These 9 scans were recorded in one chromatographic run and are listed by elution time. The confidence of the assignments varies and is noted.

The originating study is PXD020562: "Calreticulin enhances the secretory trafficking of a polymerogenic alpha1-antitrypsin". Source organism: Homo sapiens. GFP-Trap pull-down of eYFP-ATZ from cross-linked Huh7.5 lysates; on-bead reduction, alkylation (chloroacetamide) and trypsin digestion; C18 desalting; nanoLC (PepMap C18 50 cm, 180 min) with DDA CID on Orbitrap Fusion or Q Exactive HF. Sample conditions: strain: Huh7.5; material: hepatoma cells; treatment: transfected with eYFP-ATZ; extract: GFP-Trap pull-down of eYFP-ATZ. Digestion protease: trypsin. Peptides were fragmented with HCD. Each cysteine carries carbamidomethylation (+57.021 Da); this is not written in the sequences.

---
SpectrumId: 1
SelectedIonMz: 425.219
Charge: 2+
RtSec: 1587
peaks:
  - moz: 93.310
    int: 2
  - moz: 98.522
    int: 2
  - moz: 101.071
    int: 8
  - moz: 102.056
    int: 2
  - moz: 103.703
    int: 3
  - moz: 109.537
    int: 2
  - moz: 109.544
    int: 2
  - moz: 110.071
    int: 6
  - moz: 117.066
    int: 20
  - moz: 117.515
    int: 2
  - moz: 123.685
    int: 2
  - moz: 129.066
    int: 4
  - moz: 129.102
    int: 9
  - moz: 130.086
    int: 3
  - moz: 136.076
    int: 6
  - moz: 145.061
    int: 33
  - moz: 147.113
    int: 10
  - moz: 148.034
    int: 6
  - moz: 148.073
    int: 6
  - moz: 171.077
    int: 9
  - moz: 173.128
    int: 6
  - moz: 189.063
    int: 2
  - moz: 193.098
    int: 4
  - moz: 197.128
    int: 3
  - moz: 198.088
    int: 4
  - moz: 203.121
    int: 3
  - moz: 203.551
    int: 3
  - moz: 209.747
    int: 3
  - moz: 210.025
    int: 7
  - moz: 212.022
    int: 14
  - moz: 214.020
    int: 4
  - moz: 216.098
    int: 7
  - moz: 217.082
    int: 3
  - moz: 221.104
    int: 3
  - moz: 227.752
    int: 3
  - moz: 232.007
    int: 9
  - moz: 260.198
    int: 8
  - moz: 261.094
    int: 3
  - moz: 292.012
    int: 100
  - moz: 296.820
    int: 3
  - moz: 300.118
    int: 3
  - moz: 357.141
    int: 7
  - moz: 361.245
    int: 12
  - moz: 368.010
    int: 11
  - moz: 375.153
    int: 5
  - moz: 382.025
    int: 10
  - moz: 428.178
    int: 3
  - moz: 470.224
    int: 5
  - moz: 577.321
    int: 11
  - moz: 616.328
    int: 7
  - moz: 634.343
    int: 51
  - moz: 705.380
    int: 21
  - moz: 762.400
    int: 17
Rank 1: SGAGSETLK
Chance of being right: 0.99
Calculated monoisotopic mass: 848.4240 Da
Cleavages seen: 7 of 8
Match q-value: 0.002
Source protein: Iron-sulfur cluster transfer protein NUBPL (NUBPL, Q8TB37)
Fragment matches: 147.113 -> y1, 260.198 -> y2, 361.245 -> y3, 577.321 -> y5, 634.343 -> y6, 705.380 -> y7, 762.400 -> y8, 145.061 -> b2, 216.098 -> b3, 129.102 -> y1-H2O, 130.086 -> y1-NH3, 616.328 -> y6-H2O, 198.088 -> b3-H2O, 117.066 -> a2, 101.071 -> internal GA-CO, 129.066 -> internal GA, 217.082 -> internal SE, 375.153 -> internal GSET, 102.056 -> Imm-E

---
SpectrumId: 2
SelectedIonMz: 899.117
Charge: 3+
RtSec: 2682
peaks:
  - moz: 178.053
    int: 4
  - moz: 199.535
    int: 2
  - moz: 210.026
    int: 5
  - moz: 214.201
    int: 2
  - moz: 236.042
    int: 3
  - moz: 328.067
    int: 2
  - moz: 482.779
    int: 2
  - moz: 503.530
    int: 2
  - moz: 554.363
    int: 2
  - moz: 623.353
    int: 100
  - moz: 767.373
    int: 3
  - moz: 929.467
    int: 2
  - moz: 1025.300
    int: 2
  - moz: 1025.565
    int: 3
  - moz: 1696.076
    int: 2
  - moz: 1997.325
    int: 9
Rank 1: unidentified

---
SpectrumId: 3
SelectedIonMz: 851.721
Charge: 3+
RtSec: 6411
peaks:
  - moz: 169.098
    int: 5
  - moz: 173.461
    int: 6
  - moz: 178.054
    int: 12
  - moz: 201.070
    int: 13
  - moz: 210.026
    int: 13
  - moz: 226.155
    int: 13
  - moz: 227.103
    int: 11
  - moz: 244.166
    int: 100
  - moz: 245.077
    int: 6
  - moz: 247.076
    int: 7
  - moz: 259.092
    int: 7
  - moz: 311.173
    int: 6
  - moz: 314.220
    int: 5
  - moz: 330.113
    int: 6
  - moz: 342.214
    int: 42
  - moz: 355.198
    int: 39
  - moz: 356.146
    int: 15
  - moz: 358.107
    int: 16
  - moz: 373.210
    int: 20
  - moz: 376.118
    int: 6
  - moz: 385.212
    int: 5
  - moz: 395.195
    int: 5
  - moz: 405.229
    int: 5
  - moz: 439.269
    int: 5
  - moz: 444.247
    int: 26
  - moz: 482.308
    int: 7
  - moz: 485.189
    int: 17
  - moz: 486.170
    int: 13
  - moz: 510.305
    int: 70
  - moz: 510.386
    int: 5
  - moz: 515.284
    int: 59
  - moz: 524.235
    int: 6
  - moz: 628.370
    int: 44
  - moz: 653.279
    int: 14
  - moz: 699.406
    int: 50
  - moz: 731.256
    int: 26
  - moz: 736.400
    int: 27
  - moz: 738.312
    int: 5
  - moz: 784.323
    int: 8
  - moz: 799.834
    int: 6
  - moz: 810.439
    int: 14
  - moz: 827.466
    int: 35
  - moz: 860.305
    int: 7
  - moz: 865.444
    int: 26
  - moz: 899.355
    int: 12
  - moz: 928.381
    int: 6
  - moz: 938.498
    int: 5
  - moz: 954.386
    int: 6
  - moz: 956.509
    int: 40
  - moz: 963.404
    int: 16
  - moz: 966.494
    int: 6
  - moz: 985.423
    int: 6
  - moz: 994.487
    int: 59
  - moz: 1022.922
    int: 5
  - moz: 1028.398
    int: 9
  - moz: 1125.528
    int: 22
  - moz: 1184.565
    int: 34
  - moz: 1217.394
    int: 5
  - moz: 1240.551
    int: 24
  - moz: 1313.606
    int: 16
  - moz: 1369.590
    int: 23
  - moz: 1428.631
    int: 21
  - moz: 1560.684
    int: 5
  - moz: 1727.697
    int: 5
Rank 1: no reliable match

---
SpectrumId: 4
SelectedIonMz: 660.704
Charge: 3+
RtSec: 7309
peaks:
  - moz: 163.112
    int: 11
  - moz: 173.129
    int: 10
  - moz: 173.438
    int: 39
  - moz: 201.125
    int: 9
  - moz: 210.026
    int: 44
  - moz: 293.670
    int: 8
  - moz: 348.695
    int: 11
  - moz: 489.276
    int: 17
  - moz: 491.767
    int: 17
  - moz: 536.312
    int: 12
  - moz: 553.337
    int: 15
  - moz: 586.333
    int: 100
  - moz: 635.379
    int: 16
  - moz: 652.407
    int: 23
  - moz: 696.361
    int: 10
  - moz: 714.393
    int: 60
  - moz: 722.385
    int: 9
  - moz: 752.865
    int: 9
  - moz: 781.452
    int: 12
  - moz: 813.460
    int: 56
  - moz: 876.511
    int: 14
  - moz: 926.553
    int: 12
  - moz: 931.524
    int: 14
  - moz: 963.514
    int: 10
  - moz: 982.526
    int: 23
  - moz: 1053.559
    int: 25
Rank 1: no confident match

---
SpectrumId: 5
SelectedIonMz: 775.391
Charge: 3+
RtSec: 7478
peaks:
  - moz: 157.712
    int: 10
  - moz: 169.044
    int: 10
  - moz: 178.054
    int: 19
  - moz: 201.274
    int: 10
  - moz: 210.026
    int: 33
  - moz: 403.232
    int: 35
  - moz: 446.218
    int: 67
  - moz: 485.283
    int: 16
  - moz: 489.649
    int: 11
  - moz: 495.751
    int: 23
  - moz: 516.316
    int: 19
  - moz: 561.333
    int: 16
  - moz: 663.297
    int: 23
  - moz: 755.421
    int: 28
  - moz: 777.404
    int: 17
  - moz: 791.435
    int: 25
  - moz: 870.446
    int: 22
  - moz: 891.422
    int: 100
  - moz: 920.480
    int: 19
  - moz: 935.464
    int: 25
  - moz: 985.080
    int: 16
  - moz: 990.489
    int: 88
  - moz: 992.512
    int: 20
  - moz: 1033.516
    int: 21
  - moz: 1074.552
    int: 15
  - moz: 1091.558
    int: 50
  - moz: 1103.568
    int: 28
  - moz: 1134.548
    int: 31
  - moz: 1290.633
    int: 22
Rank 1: no reliable match

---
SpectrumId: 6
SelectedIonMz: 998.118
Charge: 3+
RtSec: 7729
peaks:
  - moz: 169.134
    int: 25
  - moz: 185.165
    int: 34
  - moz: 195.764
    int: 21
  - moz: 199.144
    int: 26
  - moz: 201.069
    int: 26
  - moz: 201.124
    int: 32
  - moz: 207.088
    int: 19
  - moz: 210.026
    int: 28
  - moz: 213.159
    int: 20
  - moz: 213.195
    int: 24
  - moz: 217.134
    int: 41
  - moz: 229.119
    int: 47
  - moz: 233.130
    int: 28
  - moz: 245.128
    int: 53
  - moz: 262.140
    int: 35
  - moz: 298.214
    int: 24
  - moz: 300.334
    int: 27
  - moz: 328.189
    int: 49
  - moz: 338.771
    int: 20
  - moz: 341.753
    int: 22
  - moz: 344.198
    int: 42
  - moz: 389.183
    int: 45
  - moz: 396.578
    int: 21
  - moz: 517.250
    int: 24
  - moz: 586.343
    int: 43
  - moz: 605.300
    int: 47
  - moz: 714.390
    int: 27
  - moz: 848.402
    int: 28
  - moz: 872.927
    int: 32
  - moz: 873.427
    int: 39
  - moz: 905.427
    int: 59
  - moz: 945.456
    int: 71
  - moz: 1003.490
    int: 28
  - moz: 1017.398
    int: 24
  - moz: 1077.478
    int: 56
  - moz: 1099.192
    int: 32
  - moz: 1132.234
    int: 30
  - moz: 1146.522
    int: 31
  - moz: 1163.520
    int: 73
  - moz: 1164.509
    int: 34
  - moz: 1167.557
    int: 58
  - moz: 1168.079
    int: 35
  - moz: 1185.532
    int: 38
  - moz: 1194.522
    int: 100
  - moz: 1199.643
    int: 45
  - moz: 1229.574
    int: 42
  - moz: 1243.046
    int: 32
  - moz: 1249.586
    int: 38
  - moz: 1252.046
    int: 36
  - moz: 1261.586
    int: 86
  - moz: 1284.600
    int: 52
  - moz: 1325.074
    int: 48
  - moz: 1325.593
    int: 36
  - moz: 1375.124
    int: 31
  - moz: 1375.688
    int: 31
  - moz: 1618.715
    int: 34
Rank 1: no peptide assigned

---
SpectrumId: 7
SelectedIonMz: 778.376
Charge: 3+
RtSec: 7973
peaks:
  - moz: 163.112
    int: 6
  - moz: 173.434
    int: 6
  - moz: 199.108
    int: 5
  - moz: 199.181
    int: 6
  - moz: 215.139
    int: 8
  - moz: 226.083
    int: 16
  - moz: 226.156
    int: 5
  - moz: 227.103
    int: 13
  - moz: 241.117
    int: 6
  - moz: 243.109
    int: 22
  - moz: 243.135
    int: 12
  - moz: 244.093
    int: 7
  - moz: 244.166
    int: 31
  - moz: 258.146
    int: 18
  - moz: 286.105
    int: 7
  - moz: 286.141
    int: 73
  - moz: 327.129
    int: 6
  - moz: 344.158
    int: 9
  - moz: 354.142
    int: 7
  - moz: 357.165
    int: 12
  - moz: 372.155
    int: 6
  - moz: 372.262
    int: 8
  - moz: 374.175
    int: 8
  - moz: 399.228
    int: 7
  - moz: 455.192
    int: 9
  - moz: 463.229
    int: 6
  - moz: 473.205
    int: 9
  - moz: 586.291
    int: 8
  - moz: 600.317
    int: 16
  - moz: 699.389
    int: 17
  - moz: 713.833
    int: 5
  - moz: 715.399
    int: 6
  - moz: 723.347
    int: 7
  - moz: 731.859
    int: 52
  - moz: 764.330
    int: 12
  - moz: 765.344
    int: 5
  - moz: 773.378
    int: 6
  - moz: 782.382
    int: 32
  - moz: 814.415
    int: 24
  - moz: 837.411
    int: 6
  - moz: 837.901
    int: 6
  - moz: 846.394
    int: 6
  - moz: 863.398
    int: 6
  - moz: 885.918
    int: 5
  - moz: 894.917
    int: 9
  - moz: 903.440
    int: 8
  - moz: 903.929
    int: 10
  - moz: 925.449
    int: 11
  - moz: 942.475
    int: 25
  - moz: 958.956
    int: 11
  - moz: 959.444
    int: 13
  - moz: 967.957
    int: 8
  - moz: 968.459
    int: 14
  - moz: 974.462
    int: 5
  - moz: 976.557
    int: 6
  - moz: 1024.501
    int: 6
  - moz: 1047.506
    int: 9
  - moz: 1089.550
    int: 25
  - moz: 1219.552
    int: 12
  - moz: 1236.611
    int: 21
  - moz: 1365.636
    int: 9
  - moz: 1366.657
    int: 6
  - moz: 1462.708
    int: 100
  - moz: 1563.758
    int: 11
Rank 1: no confident match

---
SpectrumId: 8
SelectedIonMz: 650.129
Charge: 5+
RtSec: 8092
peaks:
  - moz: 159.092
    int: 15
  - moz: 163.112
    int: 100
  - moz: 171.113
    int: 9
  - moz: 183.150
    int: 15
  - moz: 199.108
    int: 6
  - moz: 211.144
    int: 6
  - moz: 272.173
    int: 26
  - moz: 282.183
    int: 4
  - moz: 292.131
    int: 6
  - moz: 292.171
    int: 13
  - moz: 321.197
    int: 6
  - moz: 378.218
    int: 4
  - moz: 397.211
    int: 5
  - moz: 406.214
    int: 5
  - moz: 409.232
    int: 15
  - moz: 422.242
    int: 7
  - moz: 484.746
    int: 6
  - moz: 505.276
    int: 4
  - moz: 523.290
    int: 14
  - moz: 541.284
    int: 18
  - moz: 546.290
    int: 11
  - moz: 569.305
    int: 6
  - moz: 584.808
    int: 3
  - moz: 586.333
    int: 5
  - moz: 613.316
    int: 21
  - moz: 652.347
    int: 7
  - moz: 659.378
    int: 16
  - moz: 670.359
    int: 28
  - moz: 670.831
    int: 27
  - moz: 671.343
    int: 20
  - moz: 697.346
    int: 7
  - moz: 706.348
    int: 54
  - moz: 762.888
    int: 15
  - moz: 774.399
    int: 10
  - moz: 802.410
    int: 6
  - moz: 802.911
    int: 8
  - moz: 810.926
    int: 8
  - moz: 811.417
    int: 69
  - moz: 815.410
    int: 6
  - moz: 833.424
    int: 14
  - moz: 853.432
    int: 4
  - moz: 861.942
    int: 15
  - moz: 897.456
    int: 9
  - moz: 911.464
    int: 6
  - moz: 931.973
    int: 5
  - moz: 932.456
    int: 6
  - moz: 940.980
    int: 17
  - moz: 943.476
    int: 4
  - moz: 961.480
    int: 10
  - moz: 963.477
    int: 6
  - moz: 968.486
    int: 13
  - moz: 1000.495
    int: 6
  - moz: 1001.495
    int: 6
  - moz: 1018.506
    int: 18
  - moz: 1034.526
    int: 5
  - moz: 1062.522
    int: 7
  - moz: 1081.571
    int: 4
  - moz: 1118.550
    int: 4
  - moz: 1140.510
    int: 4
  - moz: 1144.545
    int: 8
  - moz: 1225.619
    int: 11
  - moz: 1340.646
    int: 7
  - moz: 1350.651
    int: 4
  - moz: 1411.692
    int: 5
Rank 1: unidentified

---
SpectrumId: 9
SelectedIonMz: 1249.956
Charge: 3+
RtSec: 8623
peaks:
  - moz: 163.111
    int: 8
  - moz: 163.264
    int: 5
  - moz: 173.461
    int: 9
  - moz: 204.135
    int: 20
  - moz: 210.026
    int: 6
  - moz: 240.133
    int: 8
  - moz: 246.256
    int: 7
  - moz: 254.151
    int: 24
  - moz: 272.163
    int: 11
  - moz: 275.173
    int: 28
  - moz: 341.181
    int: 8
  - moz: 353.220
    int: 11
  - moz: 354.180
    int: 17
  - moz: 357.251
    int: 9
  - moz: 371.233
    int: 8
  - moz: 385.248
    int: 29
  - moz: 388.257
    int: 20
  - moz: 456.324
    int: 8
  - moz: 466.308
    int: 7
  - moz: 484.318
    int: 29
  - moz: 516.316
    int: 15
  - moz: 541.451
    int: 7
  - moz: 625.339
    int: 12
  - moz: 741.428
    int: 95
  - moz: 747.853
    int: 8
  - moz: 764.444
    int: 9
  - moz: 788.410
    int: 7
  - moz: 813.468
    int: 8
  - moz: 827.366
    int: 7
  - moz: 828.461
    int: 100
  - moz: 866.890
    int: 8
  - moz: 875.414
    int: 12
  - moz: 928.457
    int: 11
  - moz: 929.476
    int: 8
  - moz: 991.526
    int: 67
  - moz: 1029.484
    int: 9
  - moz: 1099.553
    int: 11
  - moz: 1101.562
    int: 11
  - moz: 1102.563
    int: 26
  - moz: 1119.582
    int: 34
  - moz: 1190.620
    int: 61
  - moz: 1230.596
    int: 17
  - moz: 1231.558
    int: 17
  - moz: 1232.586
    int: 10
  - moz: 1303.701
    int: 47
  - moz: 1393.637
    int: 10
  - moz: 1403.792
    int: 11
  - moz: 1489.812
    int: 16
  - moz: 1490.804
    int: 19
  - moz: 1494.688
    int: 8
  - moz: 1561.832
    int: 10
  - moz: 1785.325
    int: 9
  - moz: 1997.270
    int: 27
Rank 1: ASLLVSNQN[Deamidated]GNMYTSSVYGSLASVLAQYSPQQLAGK
Chance of being right: 0.70
Runners-up: ASLLVSN[Deamidated]QNGNMYTSSVYGSLASVLAQYSPQQLAGK (prob. 0.15); ASLLVSNQNGN[Deamidated]MYTSSVYGSLASVLAQYSPQQLAGK (prob. 0.10)
Same sequence; the site is what is uncertain.
Source protein: Hydroxymethylglutaryl-CoA synthase, cytoplasmic (HMGCS1, Q01581)
Fragment matches for the first candidate: 204.135 -> y2, 275.173 -> y3, 388.257 -> y4, 516.316 -> y5, 741.428 -> y7, 828.461 -> y8, 991.526 -> y9, 1119.582 -> y10, 1190.620 -> y11, 1303.701 -> y12, 1489.812 -> y14, 272.163 -> b3, 385.248 -> b4, 484.318 -> b5, 1099.553 -> b11, 1230.596 -> b12, 1393.637 -> b13, 1494.688 -> b14, 371.233 -> y4-NH3, 1101.562 -> y10-H2O, 1102.563 -> y10-NH3, 254.151 -> b3-H2O, 466.308 -> b5-H2O, 357.251 -> a4, 354.180 -> internal PQQ, 1490.804 -> y14 13C